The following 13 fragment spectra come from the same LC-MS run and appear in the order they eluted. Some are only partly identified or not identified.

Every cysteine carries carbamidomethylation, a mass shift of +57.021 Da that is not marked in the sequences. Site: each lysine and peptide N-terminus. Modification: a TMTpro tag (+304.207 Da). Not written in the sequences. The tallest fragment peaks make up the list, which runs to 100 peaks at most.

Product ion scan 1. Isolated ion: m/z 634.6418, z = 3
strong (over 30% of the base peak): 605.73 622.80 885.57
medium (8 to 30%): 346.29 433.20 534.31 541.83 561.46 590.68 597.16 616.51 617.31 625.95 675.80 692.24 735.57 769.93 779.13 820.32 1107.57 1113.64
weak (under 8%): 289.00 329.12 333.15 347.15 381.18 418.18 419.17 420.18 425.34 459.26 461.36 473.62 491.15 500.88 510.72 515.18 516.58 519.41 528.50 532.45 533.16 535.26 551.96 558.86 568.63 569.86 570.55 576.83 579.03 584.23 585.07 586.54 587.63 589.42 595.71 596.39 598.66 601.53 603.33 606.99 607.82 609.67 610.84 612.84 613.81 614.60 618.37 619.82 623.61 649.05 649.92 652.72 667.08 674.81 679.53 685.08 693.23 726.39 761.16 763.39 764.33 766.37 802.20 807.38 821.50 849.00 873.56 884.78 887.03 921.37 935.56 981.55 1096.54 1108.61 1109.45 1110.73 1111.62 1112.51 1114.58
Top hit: TGSESSQTGASATSGRN [99%]
Ions assigned: y3 = 346.29; y4 = 433.20; y10++ = 461.36; y5 = 534.31; y5 M+1 = 535.26; b8++ = 541.83; b9-H2O++ = 561.46; b10++ = 605.73; b12-H2O++ = 675.80; y7 = 692.24; y7 M+1 = 693.23; b13++ = 735.57; y8 = 763.39; y8 M+1 = 764.33; b14-H2O++ = 769.93; b14++ = 779.13; y9 = 820.32; y9 M+1 = 821.50; b16++ = 885.57; y10 = 921.37; b7 = 981.55

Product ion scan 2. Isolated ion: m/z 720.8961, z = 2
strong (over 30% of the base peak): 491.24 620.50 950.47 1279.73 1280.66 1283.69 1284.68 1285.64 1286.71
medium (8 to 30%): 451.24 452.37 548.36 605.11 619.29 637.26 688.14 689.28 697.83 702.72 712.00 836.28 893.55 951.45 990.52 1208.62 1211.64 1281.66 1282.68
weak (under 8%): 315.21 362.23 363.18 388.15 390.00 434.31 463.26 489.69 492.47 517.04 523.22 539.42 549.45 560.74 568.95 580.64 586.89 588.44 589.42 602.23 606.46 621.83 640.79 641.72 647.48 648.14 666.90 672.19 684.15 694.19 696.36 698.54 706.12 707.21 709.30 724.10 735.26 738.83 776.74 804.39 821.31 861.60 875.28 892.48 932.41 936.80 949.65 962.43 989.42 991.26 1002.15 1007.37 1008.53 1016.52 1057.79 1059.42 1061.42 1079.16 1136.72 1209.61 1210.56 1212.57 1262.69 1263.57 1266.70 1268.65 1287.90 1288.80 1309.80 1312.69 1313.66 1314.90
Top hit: GQ[Deamidated]DESAPK [90%]; else GEPESGEK [5%]
Different peptides fit this precursor.
Ions assigned, taking the likeliest candidate: b1 = 362.23; y1 = 451.24; a2 = 463.26; b2 = 491.24; y2 = 548.36; y2 M+1 = 549.45; y3 = 619.29; parent-H2O++ = 712.00; b4 = 735.26; b5-H2O = 804.39; b6-H2O = 875.28; b6 = 893.55; y6-H2O = 932.41; y6 = 950.47; y6 M+1 = 951.45; a7 = 962.43; b7 = 990.52

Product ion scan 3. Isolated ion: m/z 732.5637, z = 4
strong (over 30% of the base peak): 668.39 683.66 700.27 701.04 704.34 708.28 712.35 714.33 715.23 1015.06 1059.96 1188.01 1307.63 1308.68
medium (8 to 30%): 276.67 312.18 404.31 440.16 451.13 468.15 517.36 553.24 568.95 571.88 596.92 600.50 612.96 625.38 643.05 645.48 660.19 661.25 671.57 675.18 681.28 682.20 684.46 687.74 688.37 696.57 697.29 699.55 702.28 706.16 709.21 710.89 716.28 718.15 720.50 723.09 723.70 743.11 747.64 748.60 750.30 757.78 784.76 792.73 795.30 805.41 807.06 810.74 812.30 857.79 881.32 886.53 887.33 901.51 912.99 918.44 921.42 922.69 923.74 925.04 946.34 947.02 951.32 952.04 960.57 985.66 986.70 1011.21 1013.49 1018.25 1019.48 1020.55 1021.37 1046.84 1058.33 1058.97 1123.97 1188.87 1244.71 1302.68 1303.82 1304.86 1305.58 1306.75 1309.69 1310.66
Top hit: YTDQSGEEEEDYESEEQLQHR, carrying a sodium ion in place of a proton (+21.982 Da) at an undetermined site [90%]
Ions assigned: y2 = 312.18; y3 = 440.16; b1 = 468.15; y4 = 553.24; y5 = 681.28; y5 M+1 = 682.20; b11++ = 805.41; b4 = 812.30; b13++ = 951.32; y16++ = 1015.06; y17++ = 1058.33; b16++ = 1123.97; b17++ = 1188.01; b18++ = 1244.71; b19++ = 1308.68

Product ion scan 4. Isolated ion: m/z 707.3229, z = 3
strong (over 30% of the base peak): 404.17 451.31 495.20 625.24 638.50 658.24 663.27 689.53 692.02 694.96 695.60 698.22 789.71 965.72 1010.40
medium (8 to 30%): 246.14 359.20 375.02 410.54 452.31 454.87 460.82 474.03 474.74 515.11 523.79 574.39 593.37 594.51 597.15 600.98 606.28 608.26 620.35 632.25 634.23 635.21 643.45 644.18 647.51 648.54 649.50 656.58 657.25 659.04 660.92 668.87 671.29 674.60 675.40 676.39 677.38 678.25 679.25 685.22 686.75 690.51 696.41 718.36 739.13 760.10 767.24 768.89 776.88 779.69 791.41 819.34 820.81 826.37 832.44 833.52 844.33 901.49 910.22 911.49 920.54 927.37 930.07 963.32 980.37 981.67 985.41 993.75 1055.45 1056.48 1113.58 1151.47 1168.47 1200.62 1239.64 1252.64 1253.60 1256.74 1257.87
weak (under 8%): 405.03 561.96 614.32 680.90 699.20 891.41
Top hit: TVENATSGETLEENGAGD with a sodium ion in place of a proton (+21.982 Da); the site is not settled [40%]
Ions assigned: y6 = 561.96; a3 = 606.28; b3 = 634.23; b11-H2O++ = 695.60; b5 = 819.34; y8 = 826.37; b13++ = 844.33; b14++ = 901.49; b6 = 920.54; y9 = 927.37; b15++ = 930.07; b16++ = 965.72

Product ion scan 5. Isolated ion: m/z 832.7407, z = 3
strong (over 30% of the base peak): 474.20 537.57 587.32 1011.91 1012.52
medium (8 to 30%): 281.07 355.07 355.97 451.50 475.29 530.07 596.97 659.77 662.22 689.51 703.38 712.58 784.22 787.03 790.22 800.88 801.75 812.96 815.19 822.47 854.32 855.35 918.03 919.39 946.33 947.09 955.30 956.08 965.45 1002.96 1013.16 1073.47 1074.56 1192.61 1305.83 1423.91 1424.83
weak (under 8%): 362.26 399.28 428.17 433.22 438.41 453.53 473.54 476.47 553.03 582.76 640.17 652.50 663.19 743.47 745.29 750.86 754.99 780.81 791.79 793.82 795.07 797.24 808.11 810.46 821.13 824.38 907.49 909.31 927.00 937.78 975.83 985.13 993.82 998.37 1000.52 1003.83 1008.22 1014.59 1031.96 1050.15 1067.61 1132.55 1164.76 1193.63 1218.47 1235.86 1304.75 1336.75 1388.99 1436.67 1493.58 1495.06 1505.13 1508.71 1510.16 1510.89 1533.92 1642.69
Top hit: GPAGPP[Oxidation]GPP[Oxidation]GASGSP[Oxidation]GLQGMP[Oxidation]GER [65%]
Ions assigned: b1 = 362.26; y4 = 474.20; y4 M+1 = 475.29; y10++ = 537.57; b4 = 587.32; b11++ = 596.97; b13-H2O++ = 659.77; y6 = 662.22; y6 M+1 = 663.19; b14-H2O++ = 703.38; b14++ = 712.58; y7 = 790.22; y17-H2O++ = 812.96; b7 or b17++ = 854.32; b18++ = 918.03; b19++ or y20-H2O++ = 946.33; y20++ = 955.30; b20-H2O++ = 1002.96; b20++ = 1011.91; y10 = 1073.47; y10 M+1 = 1074.56; b11 = 1192.61; b11 M+1 = 1193.63; b13 = 1336.75; y17 = 1642.69

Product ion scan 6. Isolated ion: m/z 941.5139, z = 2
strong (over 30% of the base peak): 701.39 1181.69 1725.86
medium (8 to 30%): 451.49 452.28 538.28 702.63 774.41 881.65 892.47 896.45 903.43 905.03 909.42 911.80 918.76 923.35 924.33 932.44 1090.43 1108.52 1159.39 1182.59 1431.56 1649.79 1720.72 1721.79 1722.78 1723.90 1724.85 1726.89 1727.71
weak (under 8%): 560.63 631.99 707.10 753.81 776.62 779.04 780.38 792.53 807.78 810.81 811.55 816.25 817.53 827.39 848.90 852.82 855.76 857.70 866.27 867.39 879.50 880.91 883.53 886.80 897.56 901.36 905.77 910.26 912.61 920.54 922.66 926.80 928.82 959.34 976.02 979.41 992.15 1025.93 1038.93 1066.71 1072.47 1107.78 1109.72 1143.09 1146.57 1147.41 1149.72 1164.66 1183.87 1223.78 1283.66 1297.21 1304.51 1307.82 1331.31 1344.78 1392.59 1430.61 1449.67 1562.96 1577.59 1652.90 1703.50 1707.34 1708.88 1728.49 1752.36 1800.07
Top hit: VRVDEYDYSK [99%]
Ions assigned: b5++ = 452.28; y2 = 538.28; y3 = 701.39; b4 = 774.41; b5 = 903.43; parent-H2O++ = 932.44; y5 = 979.41; y6-H2O = 1090.43; y6 = 1108.52; y6 M+1 = 1109.72; b7 = 1181.69; b7 M+1 = 1182.59; y8-H2O = 1304.51; b8 = 1344.78; b9 = 1431.56

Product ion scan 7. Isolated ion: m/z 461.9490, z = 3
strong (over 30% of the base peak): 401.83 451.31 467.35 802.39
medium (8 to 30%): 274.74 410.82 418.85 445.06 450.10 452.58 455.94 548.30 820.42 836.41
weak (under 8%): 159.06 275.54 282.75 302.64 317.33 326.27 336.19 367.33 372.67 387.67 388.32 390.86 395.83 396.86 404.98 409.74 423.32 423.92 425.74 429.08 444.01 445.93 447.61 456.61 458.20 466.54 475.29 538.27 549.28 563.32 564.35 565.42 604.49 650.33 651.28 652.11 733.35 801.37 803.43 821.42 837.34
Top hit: GIEESLK [80%]
Ions assigned: y2++ = 282.75; y3++ = 326.27; b4++ = 367.33; y4++ = 390.86; b5-H2O++ = 401.83; b5++ = 410.82; y1 = 451.31; b6++ = 467.35; b2 = 475.29; y2 = 564.35; y2 M+1 = 565.42; b3 = 604.49; b4 = 733.35; b5-H2O = 802.39; b5-H2O M+1 = 803.43; b5 = 820.42; b5 M+1 = 821.42

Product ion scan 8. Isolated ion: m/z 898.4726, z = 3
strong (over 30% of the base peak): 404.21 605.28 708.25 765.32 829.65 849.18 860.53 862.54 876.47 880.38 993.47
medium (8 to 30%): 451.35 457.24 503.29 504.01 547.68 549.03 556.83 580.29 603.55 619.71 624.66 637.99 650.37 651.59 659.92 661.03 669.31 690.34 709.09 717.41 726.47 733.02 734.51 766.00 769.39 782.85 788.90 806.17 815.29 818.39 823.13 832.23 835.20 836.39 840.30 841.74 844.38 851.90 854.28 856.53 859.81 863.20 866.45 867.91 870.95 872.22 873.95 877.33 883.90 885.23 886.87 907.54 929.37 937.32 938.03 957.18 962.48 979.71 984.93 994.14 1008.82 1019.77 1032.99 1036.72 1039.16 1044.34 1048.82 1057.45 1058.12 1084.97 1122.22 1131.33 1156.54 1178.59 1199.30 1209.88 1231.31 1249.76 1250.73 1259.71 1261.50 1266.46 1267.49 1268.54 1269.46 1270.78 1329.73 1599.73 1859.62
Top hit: QVAGPLHSN[Deamidated]GVEYEAQGAEK [95%]
Ions assigned: y1 = 451.35; y2 = 580.29; b9++ = 605.28; y4-H2O = 690.34; y4 = 708.25; y4 M+1 = 709.09; y5-H2O = 818.39; b13++ = 829.65; y5 = 836.39; y6 = 907.54; b15++ = 929.37; b16++ = 993.47; b18++ = 1057.45; b19++ or y19-H2O++ = 1122.22; y19++ = 1131.33; b10 = 1266.46; b10 M+1 = 1267.49; y12 = 1599.73

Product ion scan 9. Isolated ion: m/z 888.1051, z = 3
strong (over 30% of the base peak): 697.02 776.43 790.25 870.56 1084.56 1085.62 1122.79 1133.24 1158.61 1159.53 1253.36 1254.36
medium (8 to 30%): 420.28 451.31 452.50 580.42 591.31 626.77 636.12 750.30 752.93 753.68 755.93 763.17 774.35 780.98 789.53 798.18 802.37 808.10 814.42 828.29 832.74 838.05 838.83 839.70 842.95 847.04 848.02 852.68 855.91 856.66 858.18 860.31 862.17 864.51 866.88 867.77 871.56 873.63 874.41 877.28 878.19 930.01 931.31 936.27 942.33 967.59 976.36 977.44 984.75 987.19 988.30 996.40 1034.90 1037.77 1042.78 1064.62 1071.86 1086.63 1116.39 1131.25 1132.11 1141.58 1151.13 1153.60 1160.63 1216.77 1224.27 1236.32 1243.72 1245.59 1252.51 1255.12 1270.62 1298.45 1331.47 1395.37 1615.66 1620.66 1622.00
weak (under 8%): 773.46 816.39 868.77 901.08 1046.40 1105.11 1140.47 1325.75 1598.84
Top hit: N[Deamidated]GNPNGEGLPHWPEYDEK [80%]; else NGN[Deamidated]PNGEGLPHWPEYDEK [15%]; else NGNPN[Deamidated]GEGLPHWPEYDEK [5%]
Too few site-determining ions to place the modification firmly.
Ions assigned, taking the likeliest candidate: b1 = 420.28; y1 = 451.31; y2 = 580.42; b3 = 591.31; b11++ = 697.02; y9++ = 752.93; b12++ = 790.25; b5 = 802.37; y11++ = 838.05; y13++ = 931.31; b15++ = 984.75; y14++ = 988.30; y6 = 1084.56; b9-H2O = 1140.47; b9 = 1158.61; y7 = 1270.62

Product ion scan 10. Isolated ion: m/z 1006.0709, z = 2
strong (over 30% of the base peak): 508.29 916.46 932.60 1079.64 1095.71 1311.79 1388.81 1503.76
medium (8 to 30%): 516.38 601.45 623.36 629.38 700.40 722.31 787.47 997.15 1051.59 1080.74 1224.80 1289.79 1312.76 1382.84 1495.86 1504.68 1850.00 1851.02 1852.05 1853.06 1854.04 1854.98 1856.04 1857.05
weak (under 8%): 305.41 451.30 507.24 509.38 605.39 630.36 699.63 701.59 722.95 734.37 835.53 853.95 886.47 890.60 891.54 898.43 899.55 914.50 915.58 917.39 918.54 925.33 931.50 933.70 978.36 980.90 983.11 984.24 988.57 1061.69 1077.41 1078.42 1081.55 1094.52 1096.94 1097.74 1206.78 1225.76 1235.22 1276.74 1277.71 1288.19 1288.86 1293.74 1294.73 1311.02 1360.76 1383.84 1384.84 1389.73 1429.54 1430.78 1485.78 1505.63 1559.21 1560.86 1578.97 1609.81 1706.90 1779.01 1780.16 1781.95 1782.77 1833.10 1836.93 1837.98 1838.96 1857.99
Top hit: PNLASEYPLVDGK [99%]
Ions assigned: y1 = 451.30; y2 = 508.29; y2 M+1 = 509.38; b2 = 516.38; a3 = 601.45; y3-H2O = 605.39; y3 = 623.36; b3 = 629.38; b3 M+1 = 630.36; b4 = 700.40; b4 M+1 = 701.59; y4 = 722.31; b5 = 787.47; y5 = 835.53; b6-H2O = 898.43; y6-H2O = 914.50; b6 = 916.46; b6 M+1 = 917.39; y6 = 932.60; y6 M+1 = 933.70; parent-H2O++ = 997.15; a7 = 1051.59; b7-H2O = 1061.69; b7 = 1079.64; b7 M+1 = 1080.74; y7 = 1095.71; y8-H2O = 1206.78; y8 = 1224.80; y8 M+1 = 1225.76; b9 = 1289.79; y9-H2O = 1293.74; y9 = 1311.79; y9 M+1 = 1312.76; a10 = 1360.76; y10 = 1382.84; y10 M+1 = 1383.84; b10 = 1388.81; b10 M+1 = 1389.73; b11-H2O = 1485.78; y11 = 1495.86; b11 = 1503.76; b11 M+1 = 1504.68; b12 = 1560.86; y12 = 1609.81

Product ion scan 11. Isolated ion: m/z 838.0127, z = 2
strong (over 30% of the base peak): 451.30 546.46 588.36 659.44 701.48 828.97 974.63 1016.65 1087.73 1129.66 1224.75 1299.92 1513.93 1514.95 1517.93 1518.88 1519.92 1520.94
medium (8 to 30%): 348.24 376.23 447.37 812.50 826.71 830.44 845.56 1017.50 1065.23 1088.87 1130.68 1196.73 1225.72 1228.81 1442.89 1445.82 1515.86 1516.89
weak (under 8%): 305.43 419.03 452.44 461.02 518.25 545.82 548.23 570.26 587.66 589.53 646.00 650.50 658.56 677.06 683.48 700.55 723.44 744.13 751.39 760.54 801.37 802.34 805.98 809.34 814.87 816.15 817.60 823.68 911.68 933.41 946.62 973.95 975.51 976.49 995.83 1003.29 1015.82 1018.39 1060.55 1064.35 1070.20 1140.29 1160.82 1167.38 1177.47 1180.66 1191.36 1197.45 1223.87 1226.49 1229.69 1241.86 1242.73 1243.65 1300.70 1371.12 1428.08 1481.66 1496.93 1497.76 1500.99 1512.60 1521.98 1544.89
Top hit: AAVLWELHK [99%]
Ions assigned: a1 = 348.24; b1 = 376.23; b2 = 447.37; y1 = 451.30; y1 M+1 = 452.44; b3 = 546.46; y2 = 588.36; y2 M+1 = 589.53; y8++ = 650.50; b4 = 659.44; y3-H2O = 683.48; y3 = 701.48; y4-H2O = 812.50; a5 = 817.60; parent-H2O++ = 828.97; y4 = 830.44; b5 = 845.56; a6 = 946.62; b6 = 974.63; b6 M+1 = 975.51; y5 = 1016.65; y5 M+1 = 1017.50; b7 = 1087.73; b7 M+1 = 1088.87; y6 = 1129.66; y6 M+1 = 1130.68; a8 = 1196.73; b8 = 1224.75; b8 M+1 = 1225.72; y7 = 1228.81; y7 M+1 = 1229.69; y8 = 1299.92

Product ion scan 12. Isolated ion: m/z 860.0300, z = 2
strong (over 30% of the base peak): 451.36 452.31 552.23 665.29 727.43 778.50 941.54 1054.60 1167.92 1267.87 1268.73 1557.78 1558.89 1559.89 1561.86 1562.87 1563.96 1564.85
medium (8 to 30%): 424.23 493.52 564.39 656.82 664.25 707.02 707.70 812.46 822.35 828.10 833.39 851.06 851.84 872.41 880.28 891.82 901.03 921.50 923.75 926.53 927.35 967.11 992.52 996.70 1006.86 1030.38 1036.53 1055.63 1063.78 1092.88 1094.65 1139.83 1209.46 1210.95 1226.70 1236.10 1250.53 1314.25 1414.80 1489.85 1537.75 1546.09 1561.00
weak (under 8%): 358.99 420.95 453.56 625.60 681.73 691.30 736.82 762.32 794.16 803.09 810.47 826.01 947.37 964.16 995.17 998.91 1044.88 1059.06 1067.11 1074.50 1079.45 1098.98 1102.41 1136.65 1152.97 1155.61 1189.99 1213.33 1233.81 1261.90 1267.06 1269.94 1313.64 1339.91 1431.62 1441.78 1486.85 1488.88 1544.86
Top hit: TSYATIILTK [99%]
Ions assigned: y1 = 451.36; b2 = 493.52; y2 = 552.23; y3 = 665.29; b4 = 727.43; y4 = 778.50; b5-H2O = 810.47; parent-H2O++ = 851.06; y5 = 891.82; b6 = 941.54; y6 = 992.52; b7-H2O = 1036.53; b7 = 1054.60; b7 M+1 = 1055.63; y7 = 1063.78; b8 = 1167.92; y8 = 1226.70; y9 = 1313.64

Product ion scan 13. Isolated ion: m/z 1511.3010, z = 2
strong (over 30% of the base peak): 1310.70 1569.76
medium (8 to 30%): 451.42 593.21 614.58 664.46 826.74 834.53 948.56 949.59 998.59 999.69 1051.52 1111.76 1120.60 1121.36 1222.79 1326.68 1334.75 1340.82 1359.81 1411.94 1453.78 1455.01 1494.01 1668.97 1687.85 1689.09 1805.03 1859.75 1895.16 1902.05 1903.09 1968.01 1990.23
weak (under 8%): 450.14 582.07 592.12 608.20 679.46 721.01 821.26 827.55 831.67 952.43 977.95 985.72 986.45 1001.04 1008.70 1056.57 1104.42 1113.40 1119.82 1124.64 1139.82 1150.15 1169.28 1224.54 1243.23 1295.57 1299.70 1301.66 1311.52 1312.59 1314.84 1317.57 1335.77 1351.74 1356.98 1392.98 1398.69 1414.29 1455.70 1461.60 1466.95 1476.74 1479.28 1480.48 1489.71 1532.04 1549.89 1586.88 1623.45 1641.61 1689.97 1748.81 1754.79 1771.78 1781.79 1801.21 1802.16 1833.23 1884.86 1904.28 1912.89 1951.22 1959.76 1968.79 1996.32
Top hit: SVTELNGDTITNTMT[Formyl]LGDIVYK [65%]; else SVTELNGDTITNT[Formyl]MTLGDIVYK [25%]
Too few site-determining ions to place the modification firmly.
Ions assigned, taking the likeliest candidate: y1 = 451.42; y2 = 614.58; y4 = 826.74; y4 M+1 = 827.55; b5 = 834.53; b6 = 948.56; y6 = 998.59; y6 M+1 = 999.69; y7 = 1111.76; b8 = 1120.60; y8-H2O = 1222.79; b10-NH3 = 1317.57; b10 = 1334.75; b10 M+1 = 1335.77; b12 = 1549.89; y11-NH3 = 1569.76; y11 = 1586.88; y12 = 1687.85; b14 = 1781.79; y13 = 1801.21; y13 M+1 = 1802.16; y14 = 1902.05

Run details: The biological source of the sample is Mus musculus. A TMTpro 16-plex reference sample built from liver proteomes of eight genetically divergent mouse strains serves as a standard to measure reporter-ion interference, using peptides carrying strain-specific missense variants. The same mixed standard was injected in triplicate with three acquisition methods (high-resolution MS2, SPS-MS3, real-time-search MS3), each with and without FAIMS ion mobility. Conditions of this sample: material: liver; mixed channels: liver from 8 mouse strains (129S1/SvImJ, A/J, C57BL/6J, CAST/EiJ, NOD/ShiLtJ, NZO/HlLtJ, PWK/PhJ, WSB/EiJ). The peptides result from digestion with trypsin. Spectra were recorded on Orbitrap Eclipse using CID fragmentation. Expect fragment mass errors of up to 0.5 m/z.